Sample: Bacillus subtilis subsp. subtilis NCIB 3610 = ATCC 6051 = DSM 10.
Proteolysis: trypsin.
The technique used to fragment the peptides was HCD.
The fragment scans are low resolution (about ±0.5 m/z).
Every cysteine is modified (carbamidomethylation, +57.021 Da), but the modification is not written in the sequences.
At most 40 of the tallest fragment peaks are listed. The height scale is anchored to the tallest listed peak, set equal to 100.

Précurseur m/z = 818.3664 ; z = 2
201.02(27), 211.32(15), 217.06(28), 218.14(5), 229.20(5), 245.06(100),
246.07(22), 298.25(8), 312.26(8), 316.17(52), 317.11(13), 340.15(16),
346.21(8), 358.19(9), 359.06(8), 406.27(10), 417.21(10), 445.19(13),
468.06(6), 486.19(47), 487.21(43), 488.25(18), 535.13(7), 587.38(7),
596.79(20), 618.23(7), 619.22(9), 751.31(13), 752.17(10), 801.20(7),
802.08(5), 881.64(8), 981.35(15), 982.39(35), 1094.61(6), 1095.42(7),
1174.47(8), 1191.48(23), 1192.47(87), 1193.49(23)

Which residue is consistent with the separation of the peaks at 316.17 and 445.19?
Observed difference: 129.02. Matching residue: glutamate (E). Residue mass: 129.04.

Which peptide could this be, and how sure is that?
1. DEAEPITESEESATK (99%)

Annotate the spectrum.
217.06 (a2), 245.06 (b2), 298.25 (b3-H2O), 316.17 (b3), 406.27 (y4), 417.21 (a4), 445.19 (b4), 535.13 (y5), 587.38 (y11-H2O 2+), 596.79 (y11 2+), 751.31 (y7), 981.35 (y9), 1094.61 (y10), 1174.47 (y11-NH3), 1191.48 (y11)

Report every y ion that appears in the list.
y4, y5, y7, y9, y10 and y11.

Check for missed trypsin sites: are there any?
No missed cleavages.

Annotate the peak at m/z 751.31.
m/z: 751.31 | Ion: y7 | Description: the last 7 residues (SEESATK), charge 1+